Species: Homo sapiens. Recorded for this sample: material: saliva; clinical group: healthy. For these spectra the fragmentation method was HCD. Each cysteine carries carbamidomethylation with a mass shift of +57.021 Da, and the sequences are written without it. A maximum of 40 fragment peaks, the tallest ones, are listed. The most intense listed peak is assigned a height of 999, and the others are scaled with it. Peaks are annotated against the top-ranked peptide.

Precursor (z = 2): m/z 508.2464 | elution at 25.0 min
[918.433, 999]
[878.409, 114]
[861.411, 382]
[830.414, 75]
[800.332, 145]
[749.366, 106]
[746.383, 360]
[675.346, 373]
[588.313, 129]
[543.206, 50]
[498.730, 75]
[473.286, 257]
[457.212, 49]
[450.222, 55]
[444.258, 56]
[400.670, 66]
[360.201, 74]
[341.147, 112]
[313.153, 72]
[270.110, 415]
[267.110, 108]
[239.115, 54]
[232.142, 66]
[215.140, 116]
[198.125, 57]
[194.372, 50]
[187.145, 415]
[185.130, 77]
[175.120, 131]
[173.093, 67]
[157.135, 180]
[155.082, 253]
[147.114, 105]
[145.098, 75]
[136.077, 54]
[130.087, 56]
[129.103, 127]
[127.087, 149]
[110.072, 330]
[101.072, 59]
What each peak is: 101.07 immonium Q | 127.09 a2+ | 155.08 b2+ | 175.12 y1+ | 232.14 y2+ | 270.11 b3+ | 313.15 a4+ | 341.15 b4+ | 360.20 y3+ | 473.29 y4+ | 543.21 b6+ | 588.31 y5+ | 675.35 y6+ | 746.38 y7+ | 861.41 y8+ | 918.43 y9+
Possible peptides: {"PGDASDLQGR": "99%"}
PTMs: none; Elemental formula: C40H66N14O17; Error: +5.1 ppm; Cleavages seen: 9 of 9; Measured neutral mass: 1014.478 Da; Residues the ladder does not order: none